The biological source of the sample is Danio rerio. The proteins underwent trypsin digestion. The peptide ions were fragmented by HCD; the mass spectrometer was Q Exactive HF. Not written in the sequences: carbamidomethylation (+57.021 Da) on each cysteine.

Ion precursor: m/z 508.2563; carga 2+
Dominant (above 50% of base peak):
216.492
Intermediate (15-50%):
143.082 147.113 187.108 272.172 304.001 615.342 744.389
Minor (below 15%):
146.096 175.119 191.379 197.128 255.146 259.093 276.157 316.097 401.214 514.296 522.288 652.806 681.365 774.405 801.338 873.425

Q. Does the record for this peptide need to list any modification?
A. No, none to report.

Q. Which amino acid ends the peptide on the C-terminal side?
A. The residue is arginine (R).

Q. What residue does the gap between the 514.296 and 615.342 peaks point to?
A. The gap comes to 101.046. The residue that fits is threonine (T), residue mass 101.048.

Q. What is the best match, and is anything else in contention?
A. AAEETLEPR - 0.99

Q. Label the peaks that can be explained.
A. y1 175.119 | y2 272.172 | y3 401.214 | y4 514.296 | y5 615.342 | y6 744.389 | y7 873.425 | b2 143.082 | y2-NH3 255.146

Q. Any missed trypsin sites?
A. None were missed.

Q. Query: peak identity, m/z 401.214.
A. m/z 401.214 is y3: the last 3 residues (EPR), charge 1+.

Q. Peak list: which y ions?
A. y1, y2, y3, y4, y5, y6 and y7.

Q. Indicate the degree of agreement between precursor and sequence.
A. Error -0.1 ppm vs. calculated m/z 508.2564.